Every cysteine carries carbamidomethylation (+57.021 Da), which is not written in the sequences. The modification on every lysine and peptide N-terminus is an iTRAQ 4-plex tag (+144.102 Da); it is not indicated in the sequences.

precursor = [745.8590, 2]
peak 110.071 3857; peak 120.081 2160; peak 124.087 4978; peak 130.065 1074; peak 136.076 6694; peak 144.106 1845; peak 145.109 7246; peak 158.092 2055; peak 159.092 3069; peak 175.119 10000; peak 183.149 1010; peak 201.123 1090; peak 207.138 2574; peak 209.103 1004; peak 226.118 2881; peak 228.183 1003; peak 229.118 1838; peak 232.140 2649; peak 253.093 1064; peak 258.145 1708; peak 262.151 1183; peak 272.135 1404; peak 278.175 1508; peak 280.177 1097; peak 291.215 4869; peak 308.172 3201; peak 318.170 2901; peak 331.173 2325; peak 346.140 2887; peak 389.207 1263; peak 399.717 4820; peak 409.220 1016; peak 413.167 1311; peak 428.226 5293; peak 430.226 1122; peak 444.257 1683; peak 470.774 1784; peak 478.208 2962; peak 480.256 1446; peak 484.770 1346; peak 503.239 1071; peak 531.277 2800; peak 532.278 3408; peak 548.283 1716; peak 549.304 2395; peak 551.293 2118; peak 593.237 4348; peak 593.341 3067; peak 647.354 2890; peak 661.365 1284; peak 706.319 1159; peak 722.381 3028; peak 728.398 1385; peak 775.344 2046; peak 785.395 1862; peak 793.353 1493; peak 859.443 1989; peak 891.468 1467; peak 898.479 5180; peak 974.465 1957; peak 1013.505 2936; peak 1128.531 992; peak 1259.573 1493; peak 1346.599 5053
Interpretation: SMDDLSFYVNR
Confidence in the match: 99%
Modifications: only the fixed ones
Chemical formula: C62[13C]3H99N16[15N]O21S
Calculated monoisotopic mass: 1489.6993 Da
Precursor error: +2.8 ppm
Intensity explained: 36%
Bond coverage: 8 of 10
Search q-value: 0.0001
Protein: A-kinase anchor protein 4 (Akap4, Q60662)
Observed mass: 1489.703 Da
Peak assignments:
peak 110.071 3857 <?>; peak 120.081 2160 <imm(F)>; peak 124.087 4978 <?>; peak 130.065 1074 <?>; peak 136.076 6694 <imm(Y)>; peak 144.106 1845 <?>; peak 145.109 7246 <cleaved tag>; peak 158.092 2055 <y1-NH3>; peak 159.092 3069 <?>; peak 175.119 10000 <y1>; peak 183.149 1010 <?>; peak 201.123 1090 <?>; peak 207.138 2574 <?>; peak 209.103 1004 <?>; peak 226.118 2881 <?>; peak 228.183 1003 <?>; peak 229.118 1838 <?>; peak 232.140 2649 <b1>; peak 253.093 1064 <?>; peak 258.145 1708 <?>; peak 262.151 1183 <?>; peak 272.135 1404 <y2-NH3>; peak 278.175 1508 <?>; peak 280.177 1097 <?>; peak 291.215 4869 <?>; peak 308.172 3201 <?>; peak 318.170 2901 <?>; peak 331.173 2325 <?>; peak 346.140 2887 <?>; peak 389.207 1263 <?>; peak 399.717 4820 <?>; peak 409.220 1016 <?>; peak 413.167 1311 <?>; peak 428.226 5293 <?>; peak 430.226 1122 <?>; peak 444.257 1683 <?>; peak 470.774 1784 <?>; peak 478.208 2962 <b3>; peak 480.256 1446 <?>; peak 484.770 1346 <?>; peak 503.239 1071 <?>; peak 531.277 2800 <?>; peak 532.278 3408 <?>; peak 548.283 1716 <?>; peak 549.304 2395 <?>; peak 551.293 2118 <y4>; peak 593.237 4348 <b4>; peak 593.341 3067 <?>; peak 647.354 2890 <?>; peak 661.365 1284 <?>; peak 706.319 1159 <b5>; peak 722.381 3028 <?>; peak 728.398 1385 <?>; peak 775.344 2046 <b6-H2O>; peak 785.395 1862 <y6>; peak 793.353 1493 <b6>; peak 859.443 1989 <?>; peak 891.468 1467 <?>; peak 898.479 5180 <y7>; peak 974.465 1957 <?>; peak 1013.505 2936 <y8>; peak 1128.531 992 <y9>; peak 1259.573 1493 <y10>; peak 1346.599 5053 <?>

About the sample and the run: Organism: Mus musculus. Experimental condition: material: sperm; itraq mix: Cmtm4 knockout and wild type. Protein cleavage by trypsin. Which instrument? Q Exactive.